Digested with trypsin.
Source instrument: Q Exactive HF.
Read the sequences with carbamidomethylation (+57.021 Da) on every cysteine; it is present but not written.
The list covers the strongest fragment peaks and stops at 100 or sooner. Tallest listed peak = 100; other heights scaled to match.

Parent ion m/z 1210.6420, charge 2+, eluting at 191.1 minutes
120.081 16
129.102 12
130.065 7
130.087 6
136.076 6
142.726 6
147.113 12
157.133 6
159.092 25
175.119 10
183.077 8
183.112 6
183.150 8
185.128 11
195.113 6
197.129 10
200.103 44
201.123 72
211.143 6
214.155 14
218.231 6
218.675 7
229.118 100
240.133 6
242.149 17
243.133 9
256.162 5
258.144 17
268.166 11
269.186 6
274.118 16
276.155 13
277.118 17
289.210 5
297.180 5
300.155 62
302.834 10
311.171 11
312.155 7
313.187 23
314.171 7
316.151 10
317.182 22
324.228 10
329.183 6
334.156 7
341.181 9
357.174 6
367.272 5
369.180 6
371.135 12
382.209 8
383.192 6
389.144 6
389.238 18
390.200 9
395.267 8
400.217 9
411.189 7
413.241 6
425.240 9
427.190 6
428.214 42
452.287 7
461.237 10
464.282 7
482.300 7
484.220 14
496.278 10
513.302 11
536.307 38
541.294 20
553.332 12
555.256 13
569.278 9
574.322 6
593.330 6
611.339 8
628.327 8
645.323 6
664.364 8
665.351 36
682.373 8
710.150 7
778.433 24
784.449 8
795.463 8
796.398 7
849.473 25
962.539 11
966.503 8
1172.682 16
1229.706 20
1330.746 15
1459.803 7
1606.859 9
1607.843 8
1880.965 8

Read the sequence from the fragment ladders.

Precursor m/z 1210.6420 at 2+ works out to 2419.269 Da neutral mass.

The y ions, taken from the C-terminus, build up from water plus a proton (19.018):
y1 147.113: +128.095 = K
y2 276.155: +129.042 = E
y3 389.238: +113.083 = L/I
y4 536.307: +147.069 = F
y5 665.351: +129.044 = E
y6 778.433: +113.082 = L/I
y7 849.473: +71.040 = A
y8 962.539: +113.066 = L/I
y10 1172.682: +210.143 = maybe L/I + P; order not shown
y11 1229.706: +57.024 = G
y12 1330.746: +101.040 = T
y13 1459.803: +129.057 = E
y14 1606.859: +147.056 = F
Final y -> MH+: 813.42 = a gap that this step does not resolve

b series read N-terminus first; origin at a proton (1.007):
b2 229.118: +228.111 = maybe D + L/I, or E + V, or M + P; order not shown
b3 300.155: +71.037 = A
b4 428.214: +128.059 = Q
b5 541.294: +113.080 = L/I
b6 628.327: +87.033 = S

Given the precursor mass, the b ion at 628.327 and the y ion at 1606.859 break bonds that are 186.10 apart: W

So far the sequence reads [228.111]AQLSWFETG[210.143]LALEFLEK, with masses in place of the unread parts. Any L could be I.

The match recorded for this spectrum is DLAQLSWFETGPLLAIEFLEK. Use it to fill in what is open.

DL accounts for the 228.111 gap (calc. 228.111).
PL accounts for the 210.143 gap (calc. 210.137).
Calculated mass 2419.268 Da; observed 2419.269 Da.

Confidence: 0.99
Fragment assignments: 120.081 [imm. F] | 129.102 [y1-H2O] | 130.087 [y1-NH3] | 147.113 [y1] | 157.133 [int. LA-CO] | 159.092 [imm. W] | 183.150 [int. PL-CO] | 185.128 [int. LA] | 200.103 [int. AQ] | 201.123 [a2] | 211.143 [int. PL] | 214.155 [int. QL-CO] | 229.118 [b2] | 242.149 [int. QL] | 243.133 [int. IE] | 258.144 [y2-H2O] | 268.166 [int. GPL] | 274.118 [int. SW] | 276.155 [y2] | 277.118 [int. FE] | 300.155 [b3] | 311.171 [int. QLS-H2O] | 313.187 [int. LAQ] | 314.171 [int. AIE] | 324.228 [int. PLL] | 329.183 [int. QLS] | 334.156 [int. WF] | 389.238 [y3] | 390.200 [int. IEF] | 395.267 [int. PLLA] | 400.217 [a4] | 411.189 [b4-NH3] | 428.214 [b4] | 461.237 [int. AIEF] | 513.302 [a5] | 536.307 [y4] | 541.294 [b5] | 628.327 [b6] | 665.351 [y5] | 778.433 [y6] | 796.398 [b7-H2O] | 849.473 [y7] | 962.539 [y8] | 1172.682 [y10] | 1229.706 [y11] | 1330.746 [y12] | 1459.803 [y13] | 1606.859 [y14]